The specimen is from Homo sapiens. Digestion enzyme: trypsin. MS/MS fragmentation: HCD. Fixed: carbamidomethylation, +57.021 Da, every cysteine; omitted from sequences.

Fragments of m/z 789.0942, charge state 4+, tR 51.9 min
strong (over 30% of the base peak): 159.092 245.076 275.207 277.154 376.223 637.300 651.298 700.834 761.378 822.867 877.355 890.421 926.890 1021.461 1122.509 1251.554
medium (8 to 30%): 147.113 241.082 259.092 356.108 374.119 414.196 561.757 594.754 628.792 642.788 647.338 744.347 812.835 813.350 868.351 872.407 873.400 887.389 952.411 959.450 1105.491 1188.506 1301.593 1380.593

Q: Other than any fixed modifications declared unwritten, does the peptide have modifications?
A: No, there is none to report.

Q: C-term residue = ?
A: K (lysine).

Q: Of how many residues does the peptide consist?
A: Its length is 26 residues.

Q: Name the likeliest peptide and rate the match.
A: WTHDKYQGDGIVEDEEETMENNEEKK (98%)

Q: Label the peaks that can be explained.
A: 147.113 = y1; 275.207 = y2; 647.338 = y5; 761.378 = y6; 890.421 = y7; 1021.461 = y8; 1122.509 = y9; 561.757 = y9(2+); 1251.554 = y10; 1380.593 = y11; 812.835 = y13(2+); 877.355 = y14(2+); 926.890 = y15(2+); 1188.506 = b10; 594.754 = b10(2+); 1301.593 = b11; 651.298 = b11(2+); 700.834 = b12(2+); 822.867 = b14(2+); 887.389 = b15(2+); 744.347 = y6-NH3; 872.407 = y7-H2O; 873.400 = y7-NH3; 1105.491 = y9-NH3; 868.351 = y14-H2O(2+); 642.788 = b11-NH3(2+); 241.082 = EE-H2O internal; 245.076 = ED internal; 259.092 = EE internal; 356.108 = EDE-H2O internal; 374.119 = EDE internal; 159.092 = imm W

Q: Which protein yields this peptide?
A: Bcl-2-associated transcription factor 1 (BCLAF1, Q9NYF8), residues 887 to 912.